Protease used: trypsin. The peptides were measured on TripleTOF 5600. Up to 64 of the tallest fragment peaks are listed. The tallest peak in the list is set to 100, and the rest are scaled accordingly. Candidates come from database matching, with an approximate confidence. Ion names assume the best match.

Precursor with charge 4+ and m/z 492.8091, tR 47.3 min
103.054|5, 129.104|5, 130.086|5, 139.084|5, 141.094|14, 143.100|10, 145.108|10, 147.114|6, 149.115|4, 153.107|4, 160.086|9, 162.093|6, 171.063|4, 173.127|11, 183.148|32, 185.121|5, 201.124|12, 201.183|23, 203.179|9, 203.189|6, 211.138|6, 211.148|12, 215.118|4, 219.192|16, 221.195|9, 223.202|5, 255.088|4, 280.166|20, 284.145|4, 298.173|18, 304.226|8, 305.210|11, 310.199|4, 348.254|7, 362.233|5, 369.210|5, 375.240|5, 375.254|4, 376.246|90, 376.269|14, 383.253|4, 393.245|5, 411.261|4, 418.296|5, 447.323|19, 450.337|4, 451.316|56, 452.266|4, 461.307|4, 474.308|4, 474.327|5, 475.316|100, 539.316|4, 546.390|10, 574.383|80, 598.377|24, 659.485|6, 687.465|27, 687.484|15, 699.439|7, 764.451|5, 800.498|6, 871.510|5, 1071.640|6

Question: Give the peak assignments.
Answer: 173.13: int(IS-CO) | 201.12: int(IS) | 280.17: int(PIS-H2O) | 298.17: int(PIS) | 305.21: tag ion | 348.25: a1 | 376.25: b1 | 411.26: int(LPIS) | 447.32: a2 | 451.32: y1 | 475.32: b2 | 546.39: a3 | 574.38: b3 | 598.38: y2 | 687.47: b4 | 699.44: y3 | 800.50: y4 | 871.51: y5 | 1071.64: y7

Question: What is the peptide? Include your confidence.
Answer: [+304.2054]-AVVLPISLATTFK[+304.2054], 99%

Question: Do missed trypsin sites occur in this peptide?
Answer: None present.

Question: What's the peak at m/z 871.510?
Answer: m/z 871.510 is identified as y5, representing the last 5 residues (ATTFK), charge 1+.